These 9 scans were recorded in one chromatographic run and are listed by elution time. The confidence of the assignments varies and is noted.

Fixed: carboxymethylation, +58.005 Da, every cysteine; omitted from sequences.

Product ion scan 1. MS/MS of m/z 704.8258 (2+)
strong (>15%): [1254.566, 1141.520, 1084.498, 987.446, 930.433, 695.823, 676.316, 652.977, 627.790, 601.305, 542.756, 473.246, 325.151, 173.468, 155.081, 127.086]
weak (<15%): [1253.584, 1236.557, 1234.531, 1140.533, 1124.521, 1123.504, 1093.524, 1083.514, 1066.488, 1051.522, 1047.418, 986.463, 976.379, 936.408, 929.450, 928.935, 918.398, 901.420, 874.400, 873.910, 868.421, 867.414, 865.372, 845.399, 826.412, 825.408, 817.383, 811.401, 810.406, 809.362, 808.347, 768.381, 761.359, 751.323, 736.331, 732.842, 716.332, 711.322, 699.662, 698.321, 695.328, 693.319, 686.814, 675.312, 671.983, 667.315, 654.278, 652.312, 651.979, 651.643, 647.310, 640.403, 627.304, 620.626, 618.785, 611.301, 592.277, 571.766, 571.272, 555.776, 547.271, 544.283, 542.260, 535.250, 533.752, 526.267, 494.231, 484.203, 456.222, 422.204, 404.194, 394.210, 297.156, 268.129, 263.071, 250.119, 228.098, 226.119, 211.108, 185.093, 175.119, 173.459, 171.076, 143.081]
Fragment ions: none made
Sequences that fit: unidentified

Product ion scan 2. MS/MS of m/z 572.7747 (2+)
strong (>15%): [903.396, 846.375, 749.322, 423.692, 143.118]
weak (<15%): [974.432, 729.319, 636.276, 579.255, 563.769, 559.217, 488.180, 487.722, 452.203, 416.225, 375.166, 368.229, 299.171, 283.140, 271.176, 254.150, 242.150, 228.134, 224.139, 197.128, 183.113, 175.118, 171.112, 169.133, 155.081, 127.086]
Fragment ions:
a2: 143.12
b2: 171.11
y1: 175.12
LQ internal: 242.15
a3: 271.18
b3: 299.17
y3-NH3: 368.23
y7²⁺: 423.69
y8²⁺: 487.72
p-H2O²⁺: 563.77
y7: 846.38
y8: 974.43
Sequences that fit:
  GLQCNEGIPR (40%)
  something unlisted (60%)

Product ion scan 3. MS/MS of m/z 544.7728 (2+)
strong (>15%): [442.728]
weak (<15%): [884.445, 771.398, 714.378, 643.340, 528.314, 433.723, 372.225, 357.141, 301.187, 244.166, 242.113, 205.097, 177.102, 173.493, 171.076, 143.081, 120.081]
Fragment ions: none made
Sequences that fit: unknown

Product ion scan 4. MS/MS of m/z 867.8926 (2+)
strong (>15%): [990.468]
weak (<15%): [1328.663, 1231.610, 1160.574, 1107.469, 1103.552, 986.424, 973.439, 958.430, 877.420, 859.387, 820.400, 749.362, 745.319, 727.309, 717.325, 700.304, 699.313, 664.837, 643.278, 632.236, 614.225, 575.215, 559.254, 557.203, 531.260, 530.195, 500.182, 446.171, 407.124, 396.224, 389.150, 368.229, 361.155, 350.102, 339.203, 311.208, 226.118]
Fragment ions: none made
Sequences that fit: no reliable match

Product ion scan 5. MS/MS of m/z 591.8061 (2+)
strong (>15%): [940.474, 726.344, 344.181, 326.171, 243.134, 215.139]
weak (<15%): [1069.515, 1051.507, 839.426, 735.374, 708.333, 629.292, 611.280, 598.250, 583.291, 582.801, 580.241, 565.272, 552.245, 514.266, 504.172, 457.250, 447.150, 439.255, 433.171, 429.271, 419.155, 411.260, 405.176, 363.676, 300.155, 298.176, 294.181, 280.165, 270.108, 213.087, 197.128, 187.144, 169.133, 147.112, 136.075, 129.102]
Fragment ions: none made
Sequences that fit: unknown

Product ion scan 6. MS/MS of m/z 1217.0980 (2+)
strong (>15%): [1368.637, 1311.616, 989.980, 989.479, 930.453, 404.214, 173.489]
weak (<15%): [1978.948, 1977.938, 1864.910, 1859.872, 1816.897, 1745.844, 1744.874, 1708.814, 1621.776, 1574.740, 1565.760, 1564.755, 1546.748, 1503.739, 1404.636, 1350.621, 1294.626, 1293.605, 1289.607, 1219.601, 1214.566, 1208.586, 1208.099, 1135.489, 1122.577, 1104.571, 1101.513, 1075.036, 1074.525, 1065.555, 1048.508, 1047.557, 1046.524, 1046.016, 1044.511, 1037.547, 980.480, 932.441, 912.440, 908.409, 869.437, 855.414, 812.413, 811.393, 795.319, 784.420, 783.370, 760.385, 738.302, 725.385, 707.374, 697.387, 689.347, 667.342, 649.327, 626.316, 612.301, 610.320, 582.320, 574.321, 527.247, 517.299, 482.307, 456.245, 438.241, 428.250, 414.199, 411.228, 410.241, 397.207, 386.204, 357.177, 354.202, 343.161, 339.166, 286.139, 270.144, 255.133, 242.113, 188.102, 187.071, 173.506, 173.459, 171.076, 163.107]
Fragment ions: none made
Sequences that fit: no peptide assigned

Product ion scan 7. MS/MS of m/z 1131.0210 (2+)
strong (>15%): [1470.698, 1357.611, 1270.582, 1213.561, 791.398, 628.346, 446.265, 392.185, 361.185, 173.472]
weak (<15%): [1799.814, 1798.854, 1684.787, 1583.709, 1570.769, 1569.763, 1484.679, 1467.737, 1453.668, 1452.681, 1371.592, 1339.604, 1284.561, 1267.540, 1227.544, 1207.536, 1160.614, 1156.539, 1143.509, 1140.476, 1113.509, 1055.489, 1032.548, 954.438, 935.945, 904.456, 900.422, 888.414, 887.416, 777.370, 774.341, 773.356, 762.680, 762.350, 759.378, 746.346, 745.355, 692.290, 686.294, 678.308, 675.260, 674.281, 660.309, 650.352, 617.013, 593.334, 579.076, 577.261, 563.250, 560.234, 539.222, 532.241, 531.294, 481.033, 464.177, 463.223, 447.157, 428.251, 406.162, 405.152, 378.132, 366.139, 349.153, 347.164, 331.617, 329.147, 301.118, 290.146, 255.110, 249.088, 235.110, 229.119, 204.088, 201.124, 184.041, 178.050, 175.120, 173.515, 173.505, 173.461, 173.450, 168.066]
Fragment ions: none made
Sequences that fit: unidentified

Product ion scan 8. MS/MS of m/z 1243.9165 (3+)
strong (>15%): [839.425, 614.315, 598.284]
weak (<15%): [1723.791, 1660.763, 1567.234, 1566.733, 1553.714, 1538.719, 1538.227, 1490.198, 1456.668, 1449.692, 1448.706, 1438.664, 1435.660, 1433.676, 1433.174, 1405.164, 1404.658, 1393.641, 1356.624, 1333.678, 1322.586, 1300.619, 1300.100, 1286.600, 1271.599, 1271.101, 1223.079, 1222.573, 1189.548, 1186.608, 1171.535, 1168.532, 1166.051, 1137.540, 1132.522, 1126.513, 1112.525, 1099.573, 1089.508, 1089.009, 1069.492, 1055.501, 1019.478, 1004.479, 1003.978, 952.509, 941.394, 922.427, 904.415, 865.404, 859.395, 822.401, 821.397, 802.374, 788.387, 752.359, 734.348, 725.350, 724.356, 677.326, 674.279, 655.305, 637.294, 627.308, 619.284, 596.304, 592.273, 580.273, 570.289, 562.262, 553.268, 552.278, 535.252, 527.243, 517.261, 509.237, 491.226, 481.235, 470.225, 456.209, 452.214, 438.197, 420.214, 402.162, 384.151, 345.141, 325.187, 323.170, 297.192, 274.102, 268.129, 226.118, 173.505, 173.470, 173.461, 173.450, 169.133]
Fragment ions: none made
Sequences that fit: no reliable match

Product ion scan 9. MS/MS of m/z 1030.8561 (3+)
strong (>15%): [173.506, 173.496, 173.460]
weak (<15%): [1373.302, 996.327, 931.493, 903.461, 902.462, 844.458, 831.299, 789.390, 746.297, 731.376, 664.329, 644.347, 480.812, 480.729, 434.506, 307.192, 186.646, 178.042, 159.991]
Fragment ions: none made
Sequences that fit: unknown

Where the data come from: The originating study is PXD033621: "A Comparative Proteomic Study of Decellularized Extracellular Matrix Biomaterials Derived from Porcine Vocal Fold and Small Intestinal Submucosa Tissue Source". The sample was taken from Sus scrofa. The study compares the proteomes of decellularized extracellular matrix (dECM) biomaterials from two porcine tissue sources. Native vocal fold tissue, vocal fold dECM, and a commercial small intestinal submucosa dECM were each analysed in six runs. Vocal fold dECM made by NaCl lysis, nuclease and isopropanol washes, then cryomilling. Lysates run as a single stacking gel band, reduced with DTT, alkylated with iodoacetic acid, trypsin digested. Nano-LC C18 3 h gradient, Orbitrap Fusion, HCD top speed. Conditions of this sample: material: small intestinal submucosa; treatment: decellularized (commercial). The peptides result from digestion with trypsin. Spectra from Orbitrap Fusion.